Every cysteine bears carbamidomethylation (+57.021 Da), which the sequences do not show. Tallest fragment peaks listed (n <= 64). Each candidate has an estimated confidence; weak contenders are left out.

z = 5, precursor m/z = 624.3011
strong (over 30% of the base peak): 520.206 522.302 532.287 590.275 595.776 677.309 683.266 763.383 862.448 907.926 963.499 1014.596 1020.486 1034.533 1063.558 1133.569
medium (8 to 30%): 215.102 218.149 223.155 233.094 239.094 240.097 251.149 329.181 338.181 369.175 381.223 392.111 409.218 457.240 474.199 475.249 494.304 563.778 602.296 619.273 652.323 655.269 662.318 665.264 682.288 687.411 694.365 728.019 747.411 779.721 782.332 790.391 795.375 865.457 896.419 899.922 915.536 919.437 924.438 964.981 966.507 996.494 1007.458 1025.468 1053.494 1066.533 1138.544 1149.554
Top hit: KM[+15.9949]DEYVASLHLPNFDAHLTELSDEQAK
Assignment confidence: firm, 99%
Modifications: oxidation on M2 | Formula: C136H209N35O47S | Precursor error: -2.2 ppm | Source protein: Adenosylhomocysteinase (MEDL_33591, A0A8S3SIQ8) | Neutral mass: 3116.469 Da
Fragment ions:
ion	m/z
y2+	218.149
int. LH-CO	223.155
int. LH	251.149
y3-NH3+	329.181
int. SLH	338.181
int. M[+15.9949]DE	392.111
int. ASLH	409.218
y4-H2O+	457.240
int. PNFD	474.199
y4+	475.249
b4+	520.206
y5+	590.275
b10++	595.776
b5-CH4SO+	619.273
b11++	652.323
b17+++	662.318
b5-H2O+	665.264
y6+	677.309
b5+	683.266
b6+	782.332
y7+	790.391
y16++	907.926
y8+	919.437
b16++	924.438
y9+	1020.486
b9+	1053.494
y10+	1133.569

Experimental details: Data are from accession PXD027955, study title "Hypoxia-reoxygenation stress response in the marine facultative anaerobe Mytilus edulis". Sample source (organism): Mytilus edulis. Sample conditions: material: digestive gland mitochondria; extract: phosphoprotein enrichment; treatment: hypoxia-reoxygenation (10 min anoxia, 15 min reoxygenation). For digestion, trypsin was used. Instrument of acquisition: Q Exactive.